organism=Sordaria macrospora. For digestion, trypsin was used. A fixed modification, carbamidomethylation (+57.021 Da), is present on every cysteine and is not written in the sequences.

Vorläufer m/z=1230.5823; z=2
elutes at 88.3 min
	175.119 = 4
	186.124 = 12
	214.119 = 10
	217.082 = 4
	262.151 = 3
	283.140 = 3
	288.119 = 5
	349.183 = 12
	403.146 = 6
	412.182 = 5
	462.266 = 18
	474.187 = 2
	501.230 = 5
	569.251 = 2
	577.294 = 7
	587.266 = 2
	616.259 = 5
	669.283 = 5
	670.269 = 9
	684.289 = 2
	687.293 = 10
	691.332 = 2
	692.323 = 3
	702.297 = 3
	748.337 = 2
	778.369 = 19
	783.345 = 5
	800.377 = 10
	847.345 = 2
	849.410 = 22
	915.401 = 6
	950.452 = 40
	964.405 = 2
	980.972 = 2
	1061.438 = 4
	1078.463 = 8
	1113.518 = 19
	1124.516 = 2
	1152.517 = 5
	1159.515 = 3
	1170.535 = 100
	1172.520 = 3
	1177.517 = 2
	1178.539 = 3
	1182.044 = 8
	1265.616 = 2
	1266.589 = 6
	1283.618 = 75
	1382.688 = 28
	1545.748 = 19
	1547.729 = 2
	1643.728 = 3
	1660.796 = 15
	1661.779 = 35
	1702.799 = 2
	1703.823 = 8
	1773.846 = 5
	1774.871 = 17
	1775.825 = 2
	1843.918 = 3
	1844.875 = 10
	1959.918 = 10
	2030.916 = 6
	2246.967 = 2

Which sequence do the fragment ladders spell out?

The precursor at m/z 1230.5823 with charge 2+ has a neutral mass of 2459.150 Da.

y ions in order from the C-terminus, measured from water plus a proton (19.018):
y1 175.119: +156.101 = R
y2 262.151: +87.032 = S
y3 349.183: +87.032 = S
y4 462.266: +113.083 = L/I
y5 577.294: +115.028 = D
y6 691.332: +114.038 = N
y7 778.369: +87.037 = S
y8 849.410: +71.041 = A
y9 950.452: +101.042 = T
y10 1113.518: +163.066 = Y
y11 1170.535: +57.017 = G
y12 1283.618: +113.083 = L/I
y13 1382.688: +99.070 = V
y14 1545.748: +163.060 = Y
y16 1773.846: +228.098 = a gap that could be D + L/I, or E + V, or M + P, or N + N
y ion 1959.918: +186.072 = a gap that could be W, or A + D, or E + G
From the final y ion to the full peptide (MH+): 500.24 = a stretch that the mass alone does not identify

Series: b; read from: N-terminus; start: a proton (1.007):
b2 214.119: +213.112 = a gap that could be G + R, or N + V
b ion 501.230: +287.111 = a gap that could be T + W
b ion 616.259: +115.029 = D
b ion 687.293: +71.034 = A
b ion 800.377: +113.084 = L/I
b ion 915.401: +115.024 = D
b ion 1078.463: +163.062 = Y

Result: [gap 213.112][gap 287.111]DALDYVLGYTASNDLSSR, incomplete where a mass is shown. Any L could be I.

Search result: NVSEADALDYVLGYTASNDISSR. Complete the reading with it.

213.112 Da is NV, whose residues add up to 213.111.
287.111 Da is SEA, whose residues add up to 287.112.
The whole peptide comes to 2459.145 Da, against 2459.150 measured.

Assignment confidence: 99%
Assignments: 175.119 (y1+) | 262.151 (y2+) | 349.183 (y3+) | 462.266 (y4+) | 577.294 (y5+) | 691.332 (y6+) | 778.369 (y7+) | 849.410 (y8+) | 950.452 (y9+) | 1113.518 (y10+) | 1170.535 (y11+) | 1283.618 (y12+) | 1382.688 (y13+) | 1545.748 (y14+) | 1660.796 (y15+) | 1773.846 (y16+) | 1959.918 (y18+) | 214.119 (b2+) | 501.230 (b5+) | 616.259 (b6+) | 687.293 (b7+) | 800.377 (b8+) | 915.401 (b9+) | 1078.463 (b10+) | 1152.517 (y11-H2O+) | 1265.616 (y12-H2O+) | 1266.589 (y12-NH3+) | 283.140 (b3-H2O+) | 412.182 (b4-H2O+) | 669.283 (b7-H2O+) | 670.269 (b7-NH3+) | 783.345 (b8-NH3+) | 1061.438 (b10-NH3+) | 1159.515 (b11-H2O+) | 186.124 (a2+) | 217.082 (int SE) | 288.119 (int SEA) | 403.146 (int SEAD)